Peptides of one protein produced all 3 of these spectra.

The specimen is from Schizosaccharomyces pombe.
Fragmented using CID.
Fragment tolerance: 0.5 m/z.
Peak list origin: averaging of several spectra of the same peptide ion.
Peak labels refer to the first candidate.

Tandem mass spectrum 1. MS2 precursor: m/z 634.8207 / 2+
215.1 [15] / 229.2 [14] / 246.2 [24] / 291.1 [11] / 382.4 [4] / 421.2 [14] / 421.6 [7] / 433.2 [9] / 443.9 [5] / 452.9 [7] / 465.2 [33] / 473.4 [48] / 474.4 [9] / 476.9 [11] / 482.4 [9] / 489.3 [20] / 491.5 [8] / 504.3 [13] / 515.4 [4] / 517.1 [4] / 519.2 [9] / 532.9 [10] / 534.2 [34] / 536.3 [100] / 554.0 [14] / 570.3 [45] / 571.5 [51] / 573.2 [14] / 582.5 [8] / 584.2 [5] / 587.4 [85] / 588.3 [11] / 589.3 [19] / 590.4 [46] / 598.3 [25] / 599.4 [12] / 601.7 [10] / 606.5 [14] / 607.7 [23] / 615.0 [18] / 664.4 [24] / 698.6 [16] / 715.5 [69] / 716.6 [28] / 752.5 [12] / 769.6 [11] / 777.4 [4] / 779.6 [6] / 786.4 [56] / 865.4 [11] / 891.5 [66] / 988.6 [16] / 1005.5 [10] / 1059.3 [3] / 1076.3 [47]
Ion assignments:
mz,ion
246.2,y2+ +AR
473.4,y4+ +LN
587.4,y5+ +N
715.5,y6+ +Q
786.4,y7+ +A
570.3,y10++ +PQQ
229.2,y2-NH3+
465.2,b4-H2O+
536.3,b5-H2O+
664.4,b6-H2O+
779.6,b7-NH3+
891.5,b8-H2O+
1005.5,b9-H2O+
474.4,y4+ isotope
588.3,y5+ isotope
716.6,y6+ isotope
Proposed sequence: EPQQAQNLNAR (confident)

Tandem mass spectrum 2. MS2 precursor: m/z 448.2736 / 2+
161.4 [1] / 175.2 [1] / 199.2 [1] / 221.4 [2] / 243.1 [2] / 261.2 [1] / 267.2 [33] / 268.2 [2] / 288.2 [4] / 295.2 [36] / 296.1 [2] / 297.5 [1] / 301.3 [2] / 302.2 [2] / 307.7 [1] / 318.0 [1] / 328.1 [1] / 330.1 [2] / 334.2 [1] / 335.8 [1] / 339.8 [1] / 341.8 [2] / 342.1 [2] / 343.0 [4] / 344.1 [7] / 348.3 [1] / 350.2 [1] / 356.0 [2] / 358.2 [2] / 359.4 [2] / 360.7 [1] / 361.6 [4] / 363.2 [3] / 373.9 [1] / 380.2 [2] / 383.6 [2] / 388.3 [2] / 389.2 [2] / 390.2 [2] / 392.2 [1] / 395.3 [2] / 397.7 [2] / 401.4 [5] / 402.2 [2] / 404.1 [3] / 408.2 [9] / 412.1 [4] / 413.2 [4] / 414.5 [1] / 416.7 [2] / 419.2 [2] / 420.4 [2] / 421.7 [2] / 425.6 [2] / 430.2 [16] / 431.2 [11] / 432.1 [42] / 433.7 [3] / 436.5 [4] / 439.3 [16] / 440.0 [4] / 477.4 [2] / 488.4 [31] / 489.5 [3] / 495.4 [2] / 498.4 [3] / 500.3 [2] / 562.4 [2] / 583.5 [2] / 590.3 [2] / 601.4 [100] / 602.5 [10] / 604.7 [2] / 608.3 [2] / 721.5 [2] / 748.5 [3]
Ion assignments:
mz,ion
288.2,y2+ +LR
401.4,y3+ +I
488.4,y4+ +S
601.4,y5+ +L
748.5,y6+ +F
295.2,b2+ +FF
408.2,b3+ +L
495.4,b4+ +S
608.3,b5+ +I
583.5,y5-H2O+
390.2,b3-H2O+
590.3,b5-H2O+
267.2,a2+
439.3,p-H2O++
489.5,y4+ isotope
602.5,y5+ isotope
Proposed sequence: FFLSILR (confident)

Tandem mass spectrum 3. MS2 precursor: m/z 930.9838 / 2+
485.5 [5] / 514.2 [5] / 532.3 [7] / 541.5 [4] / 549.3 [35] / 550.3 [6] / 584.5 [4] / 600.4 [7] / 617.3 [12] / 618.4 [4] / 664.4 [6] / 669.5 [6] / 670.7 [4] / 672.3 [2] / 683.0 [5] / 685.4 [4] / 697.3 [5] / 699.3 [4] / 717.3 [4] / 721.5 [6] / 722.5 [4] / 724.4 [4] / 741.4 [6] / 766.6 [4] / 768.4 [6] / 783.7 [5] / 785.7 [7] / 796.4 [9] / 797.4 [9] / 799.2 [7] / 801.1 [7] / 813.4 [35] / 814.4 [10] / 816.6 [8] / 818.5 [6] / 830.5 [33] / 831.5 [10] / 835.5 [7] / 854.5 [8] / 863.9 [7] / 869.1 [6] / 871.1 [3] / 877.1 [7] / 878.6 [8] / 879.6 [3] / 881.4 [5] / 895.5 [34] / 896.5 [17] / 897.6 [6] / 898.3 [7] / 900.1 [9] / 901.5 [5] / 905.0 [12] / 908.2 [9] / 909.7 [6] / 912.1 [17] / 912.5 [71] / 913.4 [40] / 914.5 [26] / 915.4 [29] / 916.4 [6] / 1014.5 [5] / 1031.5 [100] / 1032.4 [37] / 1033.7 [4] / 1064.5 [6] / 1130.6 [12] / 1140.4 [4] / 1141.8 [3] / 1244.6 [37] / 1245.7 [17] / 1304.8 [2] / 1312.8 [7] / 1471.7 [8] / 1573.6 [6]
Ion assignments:
mz,ion
549.3,y4+
664.4,y5+ +D
835.5,y7+ +NG
1031.5,y9+ +VP
1130.6,y10+ +V
1244.6,y11+ +N
1471.7,y13+ +NI
617.3,b5+
830.5,b7+ +NV
532.3,y4-NH3+
915.4,y8-NH3+
1014.5,y9-NH3+
600.4,b5-NH3+
813.4,b7-NH3+
912.5,b8-NH3+
901.5,a8+
550.3,y4+ isotope
618.4,b5+ isotope
814.4,b7-NH3+ isotope
831.5,b7+ isotope
913.4,b8-NH3+ isotope
916.4,y8-NH3+ isotope
1032.4,y9+ isotope
1245.7,y11+ isotope
Proposed sequence: FLENINVVPNGDFLNR (confident)

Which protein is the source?
THO complex subunit 2 (tho2, Q09779).